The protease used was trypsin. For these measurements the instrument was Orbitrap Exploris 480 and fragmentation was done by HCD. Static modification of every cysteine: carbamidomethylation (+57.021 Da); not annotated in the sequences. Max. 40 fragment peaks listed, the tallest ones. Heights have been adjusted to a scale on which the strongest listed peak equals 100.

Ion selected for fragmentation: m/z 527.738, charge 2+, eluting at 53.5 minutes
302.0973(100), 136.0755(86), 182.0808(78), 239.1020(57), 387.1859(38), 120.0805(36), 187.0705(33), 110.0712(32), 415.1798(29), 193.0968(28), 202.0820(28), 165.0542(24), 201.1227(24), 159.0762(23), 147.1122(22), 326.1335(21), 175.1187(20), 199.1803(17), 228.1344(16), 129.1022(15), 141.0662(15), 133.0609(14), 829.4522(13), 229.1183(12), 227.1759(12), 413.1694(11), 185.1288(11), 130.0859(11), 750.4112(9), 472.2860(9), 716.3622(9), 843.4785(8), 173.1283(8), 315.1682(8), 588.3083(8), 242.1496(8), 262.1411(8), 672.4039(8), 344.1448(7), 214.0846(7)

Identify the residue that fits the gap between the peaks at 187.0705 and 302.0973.
Delta = 115.0268; match: aspartate (D) (residue mass 115.0269).

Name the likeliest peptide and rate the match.
ADDIINSSGY, 99%

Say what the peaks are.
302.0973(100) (b3), 136.0755(86) (Imm-Y), 182.0808(78) (y1), 239.1020(57) (y2), 387.1859(38) (a4), 120.0805(36) (?), 187.0705(33) (b2), 110.0712(32) (?), 415.1798(29) (b4), 193.0968(28) (?), 202.0820(28) (internal NS), 165.0542(24) (?), 201.1227(24) (internal DI-CO), 159.0762(23) (a2), 147.1122(22) (?), 326.1335(21) (y3), 175.1187(20) (?), 199.1803(17) (internal II-CO), 228.1344(16) (internal IN), 129.1022(15) (?), 141.0662(15) (?), 133.0609(14) (?), 829.4522(13) (?), 229.1183(12) (internal DI), 227.1759(12) (internal II), 413.1694(11) (y4), 185.1288(11) (?), 130.0859(11) (?), 750.4112(9) (?), 472.2860(9) (?), 716.3622(9) (?), 843.4785(8) (?), 173.1283(8) (?), 315.1682(8) (?), 588.3083(8) (?), 242.1496(8) (?), 262.1411(8) (?), 672.4039(8) (?), 344.1448(7) (internal DDI), 214.0846(7) (?)

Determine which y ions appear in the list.
y1, y2, y3 and y4.

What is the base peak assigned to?
The ion at m/z 302.0973 is b3, corresponding to the first 3 residues (ADD), charge 1+.

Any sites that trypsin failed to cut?
No, none.

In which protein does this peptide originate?
Acyl-coenzyme A synthetase ACSM2B, mitochondrial (ACSM2B, Q68CK6), residues 462 to 471.